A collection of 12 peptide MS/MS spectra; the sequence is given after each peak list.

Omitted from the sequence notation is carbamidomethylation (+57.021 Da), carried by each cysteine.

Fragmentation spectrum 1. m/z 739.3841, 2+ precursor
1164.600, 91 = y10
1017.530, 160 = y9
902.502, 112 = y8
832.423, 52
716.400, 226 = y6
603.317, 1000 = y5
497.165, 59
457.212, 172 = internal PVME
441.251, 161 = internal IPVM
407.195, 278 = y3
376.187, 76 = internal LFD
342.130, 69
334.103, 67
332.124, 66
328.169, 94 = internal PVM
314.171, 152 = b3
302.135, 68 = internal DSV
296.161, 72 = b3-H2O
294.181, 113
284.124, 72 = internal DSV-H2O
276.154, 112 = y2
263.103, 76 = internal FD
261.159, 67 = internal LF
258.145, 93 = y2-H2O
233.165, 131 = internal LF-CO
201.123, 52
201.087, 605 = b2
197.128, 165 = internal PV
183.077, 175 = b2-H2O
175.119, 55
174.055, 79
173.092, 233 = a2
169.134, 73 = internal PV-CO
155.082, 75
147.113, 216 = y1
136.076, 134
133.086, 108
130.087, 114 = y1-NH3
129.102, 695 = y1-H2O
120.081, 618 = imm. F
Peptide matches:
  EALFDSVIPVMEK (prob. 99%)
Modified residues: none | Matched intensity: 87% | Cleavages seen: 9 of 12 | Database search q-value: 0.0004 | Observed mass: 1476.754 Da | Residues the ladder does not order: E1-A2, S6-V7, P9-V10

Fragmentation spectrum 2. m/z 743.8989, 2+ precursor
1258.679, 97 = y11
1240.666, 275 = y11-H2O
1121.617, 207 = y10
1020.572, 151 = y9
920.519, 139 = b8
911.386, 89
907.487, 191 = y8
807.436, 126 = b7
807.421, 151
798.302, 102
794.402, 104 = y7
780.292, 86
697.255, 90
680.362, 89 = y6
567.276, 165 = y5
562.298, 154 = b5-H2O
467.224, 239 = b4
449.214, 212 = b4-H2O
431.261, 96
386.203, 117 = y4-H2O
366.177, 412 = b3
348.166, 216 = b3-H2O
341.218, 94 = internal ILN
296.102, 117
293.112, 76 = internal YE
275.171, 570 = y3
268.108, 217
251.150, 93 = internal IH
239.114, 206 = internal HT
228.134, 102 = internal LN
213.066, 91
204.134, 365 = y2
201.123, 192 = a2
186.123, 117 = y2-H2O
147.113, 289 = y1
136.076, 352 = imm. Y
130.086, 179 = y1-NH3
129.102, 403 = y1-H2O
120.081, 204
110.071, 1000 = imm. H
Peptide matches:
  DIHTILNLYEAGK (prob. 99%)
Modified residues: none | Matched intensity: 85% | Cleavages seen: 10 of 12 | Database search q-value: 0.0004 | Observed mass: 1485.783 Da | Residues the ladder does not order: D1-I2, Y9-E10

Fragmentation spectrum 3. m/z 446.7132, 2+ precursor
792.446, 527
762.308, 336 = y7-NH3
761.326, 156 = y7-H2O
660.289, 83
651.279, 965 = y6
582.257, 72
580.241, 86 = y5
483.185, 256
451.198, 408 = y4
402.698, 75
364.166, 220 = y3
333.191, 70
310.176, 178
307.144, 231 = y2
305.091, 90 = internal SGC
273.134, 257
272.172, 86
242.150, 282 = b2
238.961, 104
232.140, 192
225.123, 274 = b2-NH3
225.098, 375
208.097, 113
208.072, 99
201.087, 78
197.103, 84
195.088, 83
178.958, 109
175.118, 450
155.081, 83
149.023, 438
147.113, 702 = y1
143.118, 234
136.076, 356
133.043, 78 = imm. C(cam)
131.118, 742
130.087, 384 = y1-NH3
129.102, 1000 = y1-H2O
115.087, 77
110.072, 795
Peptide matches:
  LQAESGCK (prob. 99%)
Modified residues: only the fixed ones | Matched intensity: 46% | Cleavages seen: 6 of 7 | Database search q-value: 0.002 | Observed mass: 891.412 Da | Residues the ladder does not order: L1-Q2

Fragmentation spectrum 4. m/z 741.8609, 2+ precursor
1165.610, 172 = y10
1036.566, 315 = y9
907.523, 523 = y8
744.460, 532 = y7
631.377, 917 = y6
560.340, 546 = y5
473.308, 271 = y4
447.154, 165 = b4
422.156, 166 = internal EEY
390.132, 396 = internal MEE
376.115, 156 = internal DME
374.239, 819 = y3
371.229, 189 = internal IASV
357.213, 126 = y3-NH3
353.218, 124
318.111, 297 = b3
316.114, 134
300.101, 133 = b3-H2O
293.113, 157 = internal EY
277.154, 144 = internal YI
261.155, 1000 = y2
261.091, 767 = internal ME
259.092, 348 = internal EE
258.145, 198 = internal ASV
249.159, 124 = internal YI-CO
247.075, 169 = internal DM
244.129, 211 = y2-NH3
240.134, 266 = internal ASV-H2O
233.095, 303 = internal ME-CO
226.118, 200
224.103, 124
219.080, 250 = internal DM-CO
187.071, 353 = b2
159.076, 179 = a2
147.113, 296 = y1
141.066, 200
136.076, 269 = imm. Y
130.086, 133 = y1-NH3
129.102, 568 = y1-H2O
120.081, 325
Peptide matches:
  ADMEEYIASVLNK (prob. 99%)
Modified residues: none | Matched intensity: 91% | Cleavages seen: 11 of 12 | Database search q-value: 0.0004 | Observed mass: 1481.707 Da | Residues the ladder does not order: A1-D2

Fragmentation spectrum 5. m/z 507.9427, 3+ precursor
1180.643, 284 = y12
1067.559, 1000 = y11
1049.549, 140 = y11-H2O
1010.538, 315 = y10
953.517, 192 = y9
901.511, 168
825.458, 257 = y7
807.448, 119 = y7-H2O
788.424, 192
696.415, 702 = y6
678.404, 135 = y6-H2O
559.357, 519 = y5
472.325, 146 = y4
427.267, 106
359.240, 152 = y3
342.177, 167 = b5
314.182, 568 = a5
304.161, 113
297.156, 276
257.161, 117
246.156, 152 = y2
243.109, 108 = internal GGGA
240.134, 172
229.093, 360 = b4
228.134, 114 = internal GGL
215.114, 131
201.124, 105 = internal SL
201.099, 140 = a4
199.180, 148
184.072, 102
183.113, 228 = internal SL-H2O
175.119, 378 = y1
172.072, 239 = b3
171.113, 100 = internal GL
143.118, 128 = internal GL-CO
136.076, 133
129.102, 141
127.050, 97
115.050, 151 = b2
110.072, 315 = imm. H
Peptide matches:
  GGGGLLGGGAEHSLLAR (prob. 99%)
Modified residues: none | Matched intensity: 79% | Cleavages seen: 14 of 16 | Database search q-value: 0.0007 | Observed mass: 1520.806 Da | Residues the ladder does not order: G9-A10

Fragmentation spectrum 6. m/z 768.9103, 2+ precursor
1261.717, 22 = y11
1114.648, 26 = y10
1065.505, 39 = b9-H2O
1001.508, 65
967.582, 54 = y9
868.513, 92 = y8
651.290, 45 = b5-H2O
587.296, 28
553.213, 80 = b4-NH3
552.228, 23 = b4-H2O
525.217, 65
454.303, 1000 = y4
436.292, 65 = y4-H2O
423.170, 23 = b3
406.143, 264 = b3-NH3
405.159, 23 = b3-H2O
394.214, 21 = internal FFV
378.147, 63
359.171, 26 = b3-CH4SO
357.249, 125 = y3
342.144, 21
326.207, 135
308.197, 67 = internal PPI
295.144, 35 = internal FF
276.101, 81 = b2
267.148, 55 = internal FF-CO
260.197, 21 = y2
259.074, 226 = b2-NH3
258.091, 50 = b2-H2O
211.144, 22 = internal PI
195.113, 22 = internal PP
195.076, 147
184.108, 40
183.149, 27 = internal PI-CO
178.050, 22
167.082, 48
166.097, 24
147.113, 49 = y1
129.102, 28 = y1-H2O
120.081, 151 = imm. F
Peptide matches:
  QM(+15.99)FFVVSLDPPIK (prob. 99%)
Modified residues: oxidation on M2 | Matched intensity: 81% | Cleavages seen: 8 of 12 | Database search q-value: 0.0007 | Observed mass: 1535.806 Da | Residues the ladder does not order: Q1-M2, V6-D9

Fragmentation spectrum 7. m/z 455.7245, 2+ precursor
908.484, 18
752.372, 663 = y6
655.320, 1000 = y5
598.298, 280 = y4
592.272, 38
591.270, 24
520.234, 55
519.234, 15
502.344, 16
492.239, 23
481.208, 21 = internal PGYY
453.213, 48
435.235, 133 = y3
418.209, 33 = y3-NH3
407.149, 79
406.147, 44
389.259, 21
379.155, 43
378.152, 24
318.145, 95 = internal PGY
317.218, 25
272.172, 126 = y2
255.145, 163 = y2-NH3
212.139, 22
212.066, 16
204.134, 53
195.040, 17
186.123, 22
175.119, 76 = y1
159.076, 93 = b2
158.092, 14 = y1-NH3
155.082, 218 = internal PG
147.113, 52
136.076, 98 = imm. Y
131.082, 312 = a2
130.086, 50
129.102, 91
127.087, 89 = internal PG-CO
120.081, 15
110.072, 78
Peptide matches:
  SAPGYYPR (prob. 99%)
Modified residues: none | Matched intensity: 79% | Cleavages seen: 6 of 7 | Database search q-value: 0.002 | Observed mass: 909.434 Da | Residues the ladder does not order: S1-A2

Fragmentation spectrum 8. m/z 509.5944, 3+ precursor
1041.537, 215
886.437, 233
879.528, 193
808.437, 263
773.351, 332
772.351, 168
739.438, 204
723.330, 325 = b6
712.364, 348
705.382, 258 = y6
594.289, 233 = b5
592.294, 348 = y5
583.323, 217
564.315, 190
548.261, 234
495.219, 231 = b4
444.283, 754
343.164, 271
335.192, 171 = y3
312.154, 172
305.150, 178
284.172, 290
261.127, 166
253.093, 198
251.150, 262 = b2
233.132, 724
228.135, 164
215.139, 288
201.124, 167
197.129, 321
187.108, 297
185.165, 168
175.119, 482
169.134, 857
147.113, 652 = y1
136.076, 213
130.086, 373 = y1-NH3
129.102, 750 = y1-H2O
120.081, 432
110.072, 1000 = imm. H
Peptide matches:
  LHDEVEVIEQSTK (prob. 99%)
Modified residues: none | Matched intensity: 35% | Cleavages seen: 8 of 12 | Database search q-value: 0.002 | Observed mass: 1525.761 Da | Residues the ladder does not order: L1-H2, D3-E4, E9-Q10, S11-T12

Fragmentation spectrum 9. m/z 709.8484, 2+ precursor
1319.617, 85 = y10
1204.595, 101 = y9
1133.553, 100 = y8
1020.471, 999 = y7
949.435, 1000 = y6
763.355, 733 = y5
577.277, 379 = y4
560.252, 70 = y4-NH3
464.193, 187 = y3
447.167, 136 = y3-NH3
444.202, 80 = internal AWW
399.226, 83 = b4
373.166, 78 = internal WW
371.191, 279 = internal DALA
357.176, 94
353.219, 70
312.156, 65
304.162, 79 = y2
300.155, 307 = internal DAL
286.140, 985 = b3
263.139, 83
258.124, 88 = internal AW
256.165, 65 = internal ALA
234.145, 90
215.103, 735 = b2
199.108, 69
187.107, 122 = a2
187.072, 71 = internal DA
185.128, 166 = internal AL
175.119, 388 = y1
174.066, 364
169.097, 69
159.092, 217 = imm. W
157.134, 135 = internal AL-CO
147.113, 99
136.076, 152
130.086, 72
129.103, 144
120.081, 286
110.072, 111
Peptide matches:
  VDALAWWLCER (prob. 99%)
Modified residues: only the fixed ones | Matched intensity: 81% | Cleavages seen: 10 of 10 | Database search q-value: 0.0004 | Observed mass: 1417.682 Da | Residues the ladder does not order: none

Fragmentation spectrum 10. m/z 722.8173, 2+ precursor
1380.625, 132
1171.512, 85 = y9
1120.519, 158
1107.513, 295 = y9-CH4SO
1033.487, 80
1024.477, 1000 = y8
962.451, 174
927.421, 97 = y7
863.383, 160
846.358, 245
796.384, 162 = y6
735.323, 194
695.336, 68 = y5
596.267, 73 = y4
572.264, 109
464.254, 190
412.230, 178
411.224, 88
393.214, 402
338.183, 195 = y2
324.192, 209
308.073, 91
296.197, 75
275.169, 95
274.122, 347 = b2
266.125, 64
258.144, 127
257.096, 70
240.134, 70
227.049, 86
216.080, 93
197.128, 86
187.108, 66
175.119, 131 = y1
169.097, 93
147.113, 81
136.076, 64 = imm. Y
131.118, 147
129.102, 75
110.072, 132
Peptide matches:
  ICM(+15.99)PMTVEEYR (prob. 99%)
Modified residues: oxidation on M3 | Matched intensity: 40% | Cleavages seen: 8 of 10 | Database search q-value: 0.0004 | Observed mass: 1443.620 Da | Residues the ladder does not order: I1-C2

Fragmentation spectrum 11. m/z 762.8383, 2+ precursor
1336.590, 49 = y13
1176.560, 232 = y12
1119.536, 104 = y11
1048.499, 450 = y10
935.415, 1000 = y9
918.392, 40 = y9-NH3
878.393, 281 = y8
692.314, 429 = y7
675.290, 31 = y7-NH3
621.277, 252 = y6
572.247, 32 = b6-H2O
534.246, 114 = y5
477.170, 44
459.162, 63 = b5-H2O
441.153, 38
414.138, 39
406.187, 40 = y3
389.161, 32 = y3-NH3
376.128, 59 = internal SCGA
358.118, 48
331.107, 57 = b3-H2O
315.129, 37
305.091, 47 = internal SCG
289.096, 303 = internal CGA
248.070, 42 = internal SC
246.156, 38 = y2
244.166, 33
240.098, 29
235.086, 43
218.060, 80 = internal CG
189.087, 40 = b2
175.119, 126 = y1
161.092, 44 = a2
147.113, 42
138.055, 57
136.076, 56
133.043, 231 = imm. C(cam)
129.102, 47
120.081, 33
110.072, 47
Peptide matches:
  TSCGALGWASGACAR (prob. 99%)
Modified residues: only the fixed ones | Matched intensity: 88% | Cleavages seen: 12 of 14 | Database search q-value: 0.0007 | Observed mass: 1523.662 Da | Residues the ladder does not order: T1-S2, G11-A12

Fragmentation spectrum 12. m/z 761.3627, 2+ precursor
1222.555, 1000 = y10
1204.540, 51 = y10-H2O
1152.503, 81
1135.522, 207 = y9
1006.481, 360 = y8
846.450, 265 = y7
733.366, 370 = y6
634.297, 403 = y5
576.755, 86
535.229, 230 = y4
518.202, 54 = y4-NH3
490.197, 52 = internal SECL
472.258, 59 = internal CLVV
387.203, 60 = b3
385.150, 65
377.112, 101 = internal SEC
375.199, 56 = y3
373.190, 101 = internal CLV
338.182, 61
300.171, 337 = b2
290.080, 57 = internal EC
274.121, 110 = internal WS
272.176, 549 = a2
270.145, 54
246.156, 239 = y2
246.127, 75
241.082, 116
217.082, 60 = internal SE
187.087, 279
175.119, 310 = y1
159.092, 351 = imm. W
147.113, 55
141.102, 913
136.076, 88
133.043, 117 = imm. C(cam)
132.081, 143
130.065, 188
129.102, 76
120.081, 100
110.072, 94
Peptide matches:
  LWSECLVVCEAR (prob. 99%)
Modified residues: only the fixed ones | Matched intensity: 69% | Cleavages seen: 10 of 11 | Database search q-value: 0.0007 | Observed mass: 1520.711 Da | Residues the ladder does not order: L1-W2

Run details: The study covers Spodoptera frugiperda and Trichoplusia ni. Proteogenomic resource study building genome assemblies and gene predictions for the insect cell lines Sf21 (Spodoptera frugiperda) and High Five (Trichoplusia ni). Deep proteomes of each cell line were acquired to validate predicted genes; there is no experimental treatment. The proteins underwent trypsin digestion. Note that fragments of known charge are reported as if singly charged.